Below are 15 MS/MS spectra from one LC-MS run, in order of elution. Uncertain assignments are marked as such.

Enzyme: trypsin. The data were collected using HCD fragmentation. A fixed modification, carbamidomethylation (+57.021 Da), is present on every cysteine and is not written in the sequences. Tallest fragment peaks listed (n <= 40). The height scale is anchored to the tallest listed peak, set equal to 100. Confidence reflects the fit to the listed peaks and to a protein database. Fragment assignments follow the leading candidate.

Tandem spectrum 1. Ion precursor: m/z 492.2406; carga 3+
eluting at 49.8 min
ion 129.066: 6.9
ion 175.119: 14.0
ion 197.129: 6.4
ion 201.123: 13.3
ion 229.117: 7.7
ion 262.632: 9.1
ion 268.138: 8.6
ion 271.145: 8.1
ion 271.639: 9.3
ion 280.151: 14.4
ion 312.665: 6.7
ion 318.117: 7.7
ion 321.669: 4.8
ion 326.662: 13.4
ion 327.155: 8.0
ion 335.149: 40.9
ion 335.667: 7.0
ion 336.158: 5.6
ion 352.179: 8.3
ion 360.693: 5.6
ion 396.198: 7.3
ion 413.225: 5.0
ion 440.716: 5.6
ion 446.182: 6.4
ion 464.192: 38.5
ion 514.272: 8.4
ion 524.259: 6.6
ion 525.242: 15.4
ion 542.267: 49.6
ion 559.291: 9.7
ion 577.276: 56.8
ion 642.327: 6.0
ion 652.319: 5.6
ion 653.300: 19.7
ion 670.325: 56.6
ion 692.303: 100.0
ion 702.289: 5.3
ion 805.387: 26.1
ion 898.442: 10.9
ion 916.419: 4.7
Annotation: y1 (175.119), y2 (335.149), y3 (464.192), y4 (577.276), y5 (692.303), y6 (805.387), b3 (413.225), b4 (542.267), b4++ (271.639), b5 (670.325), b5++ (335.667), b7 (898.442), y3-H2O (446.182), y7-NH3 (916.419), b2-NH3 (268.138), b3-NH3 (396.198), b4-H2O (524.259), b4-NH3 (525.242), b4-H2O++ (262.632), b5-H2O (652.319), b5-NH3 (653.300), b5-H2O++ (326.662), b5-NH3++ (327.155), b7-H2O++ (440.716), a4 (514.272), a5 (642.327), internal ID-CO (201.123), internal ID (229.117)
Best hit: QRQEQIDLECR
Confidence: 99%
Other contenders: none close
Formula: C58H99N21O22S

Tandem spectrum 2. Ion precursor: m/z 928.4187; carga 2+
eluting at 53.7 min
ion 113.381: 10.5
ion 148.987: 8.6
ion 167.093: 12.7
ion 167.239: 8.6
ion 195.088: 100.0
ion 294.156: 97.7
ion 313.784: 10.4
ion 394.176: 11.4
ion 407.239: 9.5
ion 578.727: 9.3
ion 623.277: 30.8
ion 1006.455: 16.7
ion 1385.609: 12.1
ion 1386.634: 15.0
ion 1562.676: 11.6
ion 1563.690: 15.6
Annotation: y3 (394.176), y5 (623.277), y14 (1562.676), b2 (195.088), b3 (294.156), b4 (407.239), y10-CH4SO (1006.455), a2 (167.093), y14 13C (1563.690)
Best hit: GHVLSYEGGM[+15.9949]SVTQCSK
Confidence: 90%
Other contenders: none close
Formula: C76H122N22O28S2

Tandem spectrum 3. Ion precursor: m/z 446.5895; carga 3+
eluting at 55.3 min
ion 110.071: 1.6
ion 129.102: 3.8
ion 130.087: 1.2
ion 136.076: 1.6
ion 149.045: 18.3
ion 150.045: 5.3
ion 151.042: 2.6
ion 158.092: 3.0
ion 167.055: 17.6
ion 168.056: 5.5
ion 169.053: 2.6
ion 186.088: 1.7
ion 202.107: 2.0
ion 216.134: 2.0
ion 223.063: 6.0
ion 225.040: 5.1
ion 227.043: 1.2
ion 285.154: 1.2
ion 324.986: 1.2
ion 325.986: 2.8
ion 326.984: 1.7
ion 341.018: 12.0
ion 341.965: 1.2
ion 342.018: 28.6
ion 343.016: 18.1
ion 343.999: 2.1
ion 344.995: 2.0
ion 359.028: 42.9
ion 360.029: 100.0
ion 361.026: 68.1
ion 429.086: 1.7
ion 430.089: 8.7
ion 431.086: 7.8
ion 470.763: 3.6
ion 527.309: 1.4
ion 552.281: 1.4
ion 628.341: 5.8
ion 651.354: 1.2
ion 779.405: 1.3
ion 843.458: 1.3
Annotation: y5 (628.341), y7 (843.458), y8++ (470.763), y9++ (527.309), b2 (186.088), b3 (285.154), a2 (158.092)
Best hit: NAVLPSKPLQDR
Confidence: 90%
Other contenders: none close
Formula: C58H100N18O18

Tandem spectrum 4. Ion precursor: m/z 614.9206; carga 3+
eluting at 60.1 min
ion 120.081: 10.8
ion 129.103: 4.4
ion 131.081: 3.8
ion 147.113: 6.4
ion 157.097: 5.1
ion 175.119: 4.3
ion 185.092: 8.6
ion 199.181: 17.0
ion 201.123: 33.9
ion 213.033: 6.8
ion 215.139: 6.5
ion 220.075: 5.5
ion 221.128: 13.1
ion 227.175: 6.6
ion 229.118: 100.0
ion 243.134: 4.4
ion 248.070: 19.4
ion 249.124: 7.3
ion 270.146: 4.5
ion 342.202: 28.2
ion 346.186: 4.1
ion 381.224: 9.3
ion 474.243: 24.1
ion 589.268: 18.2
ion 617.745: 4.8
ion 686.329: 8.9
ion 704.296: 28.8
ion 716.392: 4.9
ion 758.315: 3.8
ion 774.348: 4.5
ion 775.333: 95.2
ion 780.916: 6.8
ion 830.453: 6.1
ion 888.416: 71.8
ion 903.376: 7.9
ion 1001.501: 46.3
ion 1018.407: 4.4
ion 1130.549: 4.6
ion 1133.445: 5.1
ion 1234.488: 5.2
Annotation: y1 (147.113), y3 (381.224), y6 (686.329), y8 (903.376), y9 (1018.407), y10 (1133.445), y11 (1234.488), y11++ (617.745), b2 (248.070), y1-H2O (129.103), a2 (220.075), F immonium (120.081)
Best hit: SCLTFTDDGCGM[+15.9949]TPHK
Confidence: 90%
Other contenders: none close
Formula: C74H115N21O28S3

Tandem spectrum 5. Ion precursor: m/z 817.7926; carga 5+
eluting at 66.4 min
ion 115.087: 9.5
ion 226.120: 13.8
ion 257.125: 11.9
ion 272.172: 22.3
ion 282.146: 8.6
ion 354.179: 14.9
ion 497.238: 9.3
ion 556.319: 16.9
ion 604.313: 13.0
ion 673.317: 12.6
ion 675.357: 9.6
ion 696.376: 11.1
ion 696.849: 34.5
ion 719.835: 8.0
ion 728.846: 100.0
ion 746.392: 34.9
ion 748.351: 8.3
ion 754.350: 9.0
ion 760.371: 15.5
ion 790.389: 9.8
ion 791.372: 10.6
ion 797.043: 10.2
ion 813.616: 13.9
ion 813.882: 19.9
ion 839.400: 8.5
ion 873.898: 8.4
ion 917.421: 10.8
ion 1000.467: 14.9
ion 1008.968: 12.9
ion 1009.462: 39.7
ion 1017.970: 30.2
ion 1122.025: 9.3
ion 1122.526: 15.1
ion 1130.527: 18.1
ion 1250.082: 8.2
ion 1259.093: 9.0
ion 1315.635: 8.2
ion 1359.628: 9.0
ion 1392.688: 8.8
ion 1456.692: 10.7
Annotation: y2 (272.172), y5 (556.319), y7 (760.371), y13 (1359.628), y14 (1456.692), y14++ (728.846), b17++ (1017.970), b19++ (1130.527), b21+++ (839.400), y7-CH4SO (696.376), y14-CH4SO (1392.688), y14-CH4SO++ (696.849), y14-H2O++ (719.835), b14-NH3++ (873.898), b15-NH3++ (917.421), b17-H2O++ (1008.968), b17-NH3++ (1009.462), b19-NH3++ (1122.025), b21-NH3++ (1250.082), internal PQ (226.120), internal QQ (257.125), internal PSP (282.146), internal PQQ (354.179), internal PPSSQ (497.238), b19-NH3++ 13C (1122.526)
Best hit: QYEGPLHHYRPQQESPSPQQQLPPSSQAEGM[+15.9949]GQVPR
Confidence: 60%
Other contenders: other - 40%

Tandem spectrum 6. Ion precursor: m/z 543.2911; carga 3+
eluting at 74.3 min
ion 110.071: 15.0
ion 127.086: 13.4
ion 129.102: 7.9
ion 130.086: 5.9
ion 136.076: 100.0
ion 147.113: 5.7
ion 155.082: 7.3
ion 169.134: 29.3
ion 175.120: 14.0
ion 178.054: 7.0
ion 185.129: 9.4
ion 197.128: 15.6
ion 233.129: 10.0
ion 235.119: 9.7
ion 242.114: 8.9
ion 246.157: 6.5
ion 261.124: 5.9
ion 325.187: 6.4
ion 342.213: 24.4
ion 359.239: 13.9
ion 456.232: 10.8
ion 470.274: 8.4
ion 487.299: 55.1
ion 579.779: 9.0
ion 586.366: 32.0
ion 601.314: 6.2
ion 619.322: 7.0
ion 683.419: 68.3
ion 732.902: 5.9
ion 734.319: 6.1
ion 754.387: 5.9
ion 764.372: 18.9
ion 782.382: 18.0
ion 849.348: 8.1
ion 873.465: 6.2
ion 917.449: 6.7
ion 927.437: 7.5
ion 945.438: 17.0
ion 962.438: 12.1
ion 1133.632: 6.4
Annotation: y1 (175.120), y2 (246.157), y3 (359.239), y4 (487.299), y5 (586.366), y6 (683.419), y6++ (342.213), y10 (1133.632), y13++ (732.902), b2 (261.124), b7 (782.382), b8 (945.438), y4-NH3 (470.274), b7-H2O (764.372), b8-H2O (927.437), a2 (233.129), a7 (754.387), a8 (917.449), internal PV-CO (169.134), internal IA (185.129), internal PV (197.128), internal PH (235.119), internal PVQ (325.187), internal PPHSLS (619.322), H immonium (110.071), Y immonium (136.076)
Best hit: YPPHSLSYPVQIAR
Confidence: 99%
Other contenders: none close
Formula: C76H114N20O20
Apparently also in the isolation window: GPSLNPVLDYDHGSR/3 at m/z 542.93, with b2 (155.082), b3 (242.114), y4 (456.232), y6 (734.319), y7 (849.348), y8 (962.438)

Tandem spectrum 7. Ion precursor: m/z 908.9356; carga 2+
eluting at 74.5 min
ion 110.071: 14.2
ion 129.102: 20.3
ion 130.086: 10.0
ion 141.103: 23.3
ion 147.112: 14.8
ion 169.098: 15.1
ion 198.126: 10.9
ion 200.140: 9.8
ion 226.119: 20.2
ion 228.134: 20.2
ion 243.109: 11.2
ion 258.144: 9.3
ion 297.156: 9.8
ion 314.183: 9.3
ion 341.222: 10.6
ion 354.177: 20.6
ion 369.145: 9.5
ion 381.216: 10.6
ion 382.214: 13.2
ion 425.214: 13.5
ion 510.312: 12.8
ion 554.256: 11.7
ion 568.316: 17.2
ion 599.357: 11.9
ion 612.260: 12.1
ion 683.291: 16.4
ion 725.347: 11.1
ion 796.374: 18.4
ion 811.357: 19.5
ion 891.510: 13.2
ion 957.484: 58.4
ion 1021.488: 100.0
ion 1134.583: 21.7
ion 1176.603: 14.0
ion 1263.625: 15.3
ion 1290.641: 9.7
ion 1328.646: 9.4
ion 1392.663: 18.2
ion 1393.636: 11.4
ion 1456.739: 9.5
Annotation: y1 (147.112), y7 (811.357), y9 (1021.488), y10 (1134.583), y11 (1263.625), y12 (1392.663), b2 (169.098), b3 (297.156), b4 (425.214), b5 (554.256), b6 (683.291), b7 (796.374), y1-H2O (129.102), y1-NH3 (130.086), y2-H2O (258.144), y9-CH4SO (957.484), a2 (141.103), internal PQ-CO (198.126), internal PQ (226.119), internal PQQ (354.177), internal PQQEE (612.260), internal PQQEEL (725.347)
Best hit: APQQEELPLSSDM[+15.9949]VEK
Confidence: 99%
Other contenders: none close
Formula: C76H125N19O30S

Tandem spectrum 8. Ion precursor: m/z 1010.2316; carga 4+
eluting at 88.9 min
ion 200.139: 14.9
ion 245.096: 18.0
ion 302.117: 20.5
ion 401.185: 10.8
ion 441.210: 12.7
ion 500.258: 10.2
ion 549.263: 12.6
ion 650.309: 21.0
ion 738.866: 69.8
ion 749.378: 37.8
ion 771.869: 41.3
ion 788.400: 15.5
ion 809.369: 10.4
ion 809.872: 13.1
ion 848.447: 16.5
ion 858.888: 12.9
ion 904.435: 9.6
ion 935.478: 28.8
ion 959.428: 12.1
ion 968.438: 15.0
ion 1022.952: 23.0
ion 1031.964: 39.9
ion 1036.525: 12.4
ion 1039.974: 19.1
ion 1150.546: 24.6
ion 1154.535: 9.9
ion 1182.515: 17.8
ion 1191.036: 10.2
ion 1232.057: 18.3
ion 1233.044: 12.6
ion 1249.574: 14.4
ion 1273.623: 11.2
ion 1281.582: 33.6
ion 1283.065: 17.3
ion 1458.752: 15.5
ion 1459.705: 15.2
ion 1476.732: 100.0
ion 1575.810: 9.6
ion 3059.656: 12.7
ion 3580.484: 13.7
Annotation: y5 (549.263), y6 (650.309), y7 (749.378), y8 (848.447), y9 (935.478), y10 (1036.525), y15 (1476.732), y15++ (738.866), y16 (1575.810), y16++ (788.400), b15++ (809.369), b16++ (858.888), b19++ (1031.964), b22++ (1182.515), b23++ (1232.057), b24++ (1281.582), y15-NH3 (1459.705), b18-NH3++ (959.428), b19-H2O++ (1022.952), internal PM[+15.9949] (245.096), internal PM[+15.9949]G (302.117), internal PM[+15.9949]GV (401.185), internal PGTAN (441.210), b15++ 13C (809.872)
Best hit: ALM[+15.9949]GSFDDKVEDHGVVMSQPM[+15.9949]GVVPGTANTSVVTSGETR
Confidence: 75%
Other contenders: ALM[+15.9949]GSFDDKVEDHGVVM[+15.9949]SQPMGVVPGTANTSVVTSGETR - 10%

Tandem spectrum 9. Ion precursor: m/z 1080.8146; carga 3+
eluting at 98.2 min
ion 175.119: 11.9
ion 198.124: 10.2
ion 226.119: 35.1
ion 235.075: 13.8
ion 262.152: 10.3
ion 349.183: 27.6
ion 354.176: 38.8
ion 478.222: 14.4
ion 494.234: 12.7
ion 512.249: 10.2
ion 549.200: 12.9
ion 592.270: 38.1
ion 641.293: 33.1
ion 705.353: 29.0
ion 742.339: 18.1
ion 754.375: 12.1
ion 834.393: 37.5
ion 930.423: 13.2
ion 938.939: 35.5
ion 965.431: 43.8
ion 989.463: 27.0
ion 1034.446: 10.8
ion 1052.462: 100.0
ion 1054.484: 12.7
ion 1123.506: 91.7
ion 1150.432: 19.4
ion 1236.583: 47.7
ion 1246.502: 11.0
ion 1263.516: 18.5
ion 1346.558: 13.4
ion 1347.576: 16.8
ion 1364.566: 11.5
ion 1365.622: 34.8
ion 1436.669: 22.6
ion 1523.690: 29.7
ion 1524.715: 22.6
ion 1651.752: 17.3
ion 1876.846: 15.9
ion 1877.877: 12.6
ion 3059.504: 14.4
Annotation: y1 (175.119), y2 (262.152), y3 (349.183), y4 (478.222), y5 (592.270), y6 (705.353), y7 (834.393), y8 (965.431), y9 (1052.462), y10 (1123.506), y11 (1236.583), y12 (1365.622), y13 (1436.669), y14 (1523.690), y15 (1651.752), y17++ (938.939), y18++ (989.463), b2 (235.075), b5 (549.200), b11 (1150.432), b12 (1263.516), b13 (1364.566), y9-H2O (1034.446), y17-NH3++ (930.423), b12-NH3 (1246.502), b13-H2O (1346.558), internal PQ-CO (198.124), internal PQ (226.119), internal PQQ (354.176), internal PQQSA (512.249), internal PQQSAE (641.293)
Best hit: SM[+15.9949]ANEANSEEAITPQQSAELASMELNESSR
Confidence: 99%
Other contenders: none close
Formula: C128H210N38O56S2

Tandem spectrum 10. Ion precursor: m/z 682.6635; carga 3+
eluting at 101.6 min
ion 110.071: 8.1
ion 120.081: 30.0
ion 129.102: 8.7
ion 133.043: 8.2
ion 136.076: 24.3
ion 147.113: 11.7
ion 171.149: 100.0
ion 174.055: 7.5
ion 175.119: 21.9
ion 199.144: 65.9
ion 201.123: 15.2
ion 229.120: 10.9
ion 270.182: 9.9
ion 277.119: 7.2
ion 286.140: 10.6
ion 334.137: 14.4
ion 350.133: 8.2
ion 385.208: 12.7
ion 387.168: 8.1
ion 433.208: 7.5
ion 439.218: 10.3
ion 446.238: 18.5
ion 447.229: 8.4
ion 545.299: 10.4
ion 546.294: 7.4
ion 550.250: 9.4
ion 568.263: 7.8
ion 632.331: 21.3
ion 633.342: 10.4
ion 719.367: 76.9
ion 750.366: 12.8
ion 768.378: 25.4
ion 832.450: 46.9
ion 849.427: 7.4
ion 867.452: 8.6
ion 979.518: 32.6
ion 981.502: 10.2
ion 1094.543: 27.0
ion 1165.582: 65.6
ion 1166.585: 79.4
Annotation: y1 (147.113), y3 (439.218), y4 (568.263), y6 (768.378), y7 (867.452), y8 (981.502), b2 (229.120), y1-H2O (129.102), y4-H2O (550.250), y6-H2O (750.366), y7-H2O (849.427), a2 (201.123), C(cam) immonium (133.043), Y immonium (136.076)
Best hit: VEDAYILTCNVSLEYEK
Confidence: 90%
Other contenders: none close
Formula: C90H140N20O32S

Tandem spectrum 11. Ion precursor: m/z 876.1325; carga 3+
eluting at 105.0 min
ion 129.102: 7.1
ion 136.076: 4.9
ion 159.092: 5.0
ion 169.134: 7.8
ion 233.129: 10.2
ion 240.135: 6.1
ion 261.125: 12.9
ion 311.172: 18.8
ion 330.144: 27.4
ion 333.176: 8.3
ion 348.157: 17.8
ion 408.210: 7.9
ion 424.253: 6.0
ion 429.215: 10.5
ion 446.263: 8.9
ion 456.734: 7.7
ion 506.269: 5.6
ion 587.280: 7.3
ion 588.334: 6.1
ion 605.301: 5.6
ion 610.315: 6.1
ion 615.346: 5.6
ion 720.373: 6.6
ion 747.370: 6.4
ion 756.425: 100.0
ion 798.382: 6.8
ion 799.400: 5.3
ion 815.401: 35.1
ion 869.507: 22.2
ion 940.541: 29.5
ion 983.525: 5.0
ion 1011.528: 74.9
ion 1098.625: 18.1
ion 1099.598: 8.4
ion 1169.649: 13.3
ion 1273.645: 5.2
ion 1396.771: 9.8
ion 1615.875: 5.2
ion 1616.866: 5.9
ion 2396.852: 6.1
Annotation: y3 (333.176), y4 (446.263), y6 (588.334), y8 (756.425), y9 (869.507), y10 (940.541), y12 (1098.625), y13 (1169.649), y17 (1615.875), b7 (815.401), b7++ (408.210), b8++ (456.734), b9 (1011.528), b9++ (506.269), y1-H2O (129.102), b7-NH3 (798.382), b13-H2O++ (720.373), b15-H2O++ (799.400), internal PY-CO (233.129), internal PAA (240.135), internal PY (261.125), internal NPV (311.172), internal PYS-H2O (330.144), internal PYS (348.157), internal PAAAI (424.253), Y immonium (136.076), W immonium (159.092), y17 13C (1616.866)
Best hit: KAVESWNPVPYSVASAAIPAAAIGEK
Confidence: 90%
Other contenders: none close
Formula: C120H188N30O36

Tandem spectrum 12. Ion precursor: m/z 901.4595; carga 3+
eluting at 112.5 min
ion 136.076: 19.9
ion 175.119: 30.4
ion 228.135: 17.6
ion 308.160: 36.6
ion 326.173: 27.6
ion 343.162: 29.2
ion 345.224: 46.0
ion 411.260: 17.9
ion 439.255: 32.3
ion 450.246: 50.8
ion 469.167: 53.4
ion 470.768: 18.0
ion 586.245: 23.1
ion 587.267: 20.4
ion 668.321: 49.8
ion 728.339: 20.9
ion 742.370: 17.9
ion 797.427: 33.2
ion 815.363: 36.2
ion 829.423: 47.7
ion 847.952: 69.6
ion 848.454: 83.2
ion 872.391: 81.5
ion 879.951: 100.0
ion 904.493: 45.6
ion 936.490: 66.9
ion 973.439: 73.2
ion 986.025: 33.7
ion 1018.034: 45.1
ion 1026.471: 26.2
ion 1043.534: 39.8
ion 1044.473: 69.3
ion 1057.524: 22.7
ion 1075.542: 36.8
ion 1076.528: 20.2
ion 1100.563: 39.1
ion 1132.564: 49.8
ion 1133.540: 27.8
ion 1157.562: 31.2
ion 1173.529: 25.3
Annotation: y1 (175.119), y3 (345.224), y8++ (470.768), y14++ (829.423), y15++ (879.951), y16++ (936.490), y17++ (1018.034), y18++ (1075.542), b3 (326.173), b4 (439.255), b6 (668.321), b10 (1132.564), y14-CH4SO++ (797.427), y15-CH4SO++ (847.952), y16-CH4SO++ (904.493), y17-CH4SO++ (986.025), y18-CH4SO++ (1043.534), b3-H2O (308.160), a4 (411.260), internal LND (343.162), Y immonium (136.076), y15-CH4SO++ 13C (848.454)
Best hit: [-17.0265]-QTILNDYITSQQM[+15.9949]QVNLRPDVAR
Confidence: 99%
Other contenders: none close
Formula: C115H188N34O39S

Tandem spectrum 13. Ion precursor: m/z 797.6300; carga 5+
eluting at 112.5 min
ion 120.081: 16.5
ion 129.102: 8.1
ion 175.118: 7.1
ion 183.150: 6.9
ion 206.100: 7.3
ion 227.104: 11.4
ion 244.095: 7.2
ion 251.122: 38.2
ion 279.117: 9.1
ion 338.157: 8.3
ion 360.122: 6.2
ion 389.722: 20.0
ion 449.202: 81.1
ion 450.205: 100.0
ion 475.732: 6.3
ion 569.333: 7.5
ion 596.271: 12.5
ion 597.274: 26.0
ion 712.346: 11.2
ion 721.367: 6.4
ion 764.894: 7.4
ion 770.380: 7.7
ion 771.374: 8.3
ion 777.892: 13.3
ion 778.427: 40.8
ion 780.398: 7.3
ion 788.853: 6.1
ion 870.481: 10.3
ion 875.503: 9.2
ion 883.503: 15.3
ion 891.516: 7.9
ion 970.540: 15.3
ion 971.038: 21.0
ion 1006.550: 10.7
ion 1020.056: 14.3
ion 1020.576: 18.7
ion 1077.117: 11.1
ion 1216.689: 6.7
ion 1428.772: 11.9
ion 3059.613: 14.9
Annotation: y1 (175.118), y6 (778.427), y6++ (389.722), y7 (891.516), y8 (1006.550), y10 (1216.689), y15++ (883.503), y17++ (970.540), y18++ (1020.056), b2 (279.117), a2 (251.122), internal PM[+15.9949]D (360.122), internal PTGSIL (569.333), F immonium (120.081), y17++ 13C (971.038)
Best hit: MFPM[+15.9949]DSKPSLLNPTGSILVSSPLKPNPLDLPQLQHR
Confidence: 85%
Other contenders: M[+15.9949]FPMDSKPSLLNPTGSILVSSPLKPNPLDLPQLQHR - 5%
Formula: C178H291N47O52S2

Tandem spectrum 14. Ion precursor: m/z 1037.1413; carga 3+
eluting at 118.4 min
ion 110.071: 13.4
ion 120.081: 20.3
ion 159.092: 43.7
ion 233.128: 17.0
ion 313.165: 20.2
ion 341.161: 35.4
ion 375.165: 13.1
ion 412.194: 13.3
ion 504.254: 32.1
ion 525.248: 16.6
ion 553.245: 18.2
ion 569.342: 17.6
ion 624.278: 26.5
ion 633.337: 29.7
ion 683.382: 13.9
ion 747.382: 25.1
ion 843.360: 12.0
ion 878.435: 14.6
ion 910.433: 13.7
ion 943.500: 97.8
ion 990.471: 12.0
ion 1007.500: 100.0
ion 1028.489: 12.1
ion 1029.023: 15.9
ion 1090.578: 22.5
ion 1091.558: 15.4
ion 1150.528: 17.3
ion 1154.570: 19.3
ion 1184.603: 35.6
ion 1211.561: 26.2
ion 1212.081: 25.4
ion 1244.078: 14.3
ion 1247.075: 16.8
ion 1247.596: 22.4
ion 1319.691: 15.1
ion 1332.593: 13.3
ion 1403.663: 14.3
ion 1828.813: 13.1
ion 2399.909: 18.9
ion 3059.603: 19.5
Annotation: y5 (633.337), y6 (747.382), y7 (910.433), y8 (1007.500), y8++ (504.254), y9 (1154.570), y18++ (1028.489), y20++ (1150.528), b5 (553.245), b6 (624.278), y5-CH4SO (569.342), y6-CH4SO (683.382), y8-CH4SO (943.500), y8-NH3 (990.471), a5 (525.248), internal PGW (341.161), internal PYN (375.165), F immonium (120.081), W immonium (159.092)
Best hit: [-17.0265]-QTPGWAWEDRPSSTGSTQFPYNPLTM[+15.9949]R
Confidence: 90%
Other contenders: none close
Formula: C138H197N37O44S

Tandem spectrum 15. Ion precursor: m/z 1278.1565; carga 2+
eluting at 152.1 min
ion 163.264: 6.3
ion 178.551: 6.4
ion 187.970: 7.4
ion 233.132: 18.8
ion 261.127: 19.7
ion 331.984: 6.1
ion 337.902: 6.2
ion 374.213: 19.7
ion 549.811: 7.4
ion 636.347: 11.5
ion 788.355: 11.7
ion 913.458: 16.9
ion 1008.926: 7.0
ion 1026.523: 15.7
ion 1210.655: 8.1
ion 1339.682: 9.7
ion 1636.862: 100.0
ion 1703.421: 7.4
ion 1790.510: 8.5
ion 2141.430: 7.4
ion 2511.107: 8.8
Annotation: y5 (636.347), y7 (913.458), y8 (1026.523), y10 (1210.655), y11 (1339.682), y14 (1636.862), b2 (261.127), b3 (374.213), b7-H2O (788.355), a2 (233.132)
Best hit: M[+15.9949]IITEDSLPSLEAILNYSIFNR
Confidence: 90%
Other contenders: none close
Formula: C114H183N27O37S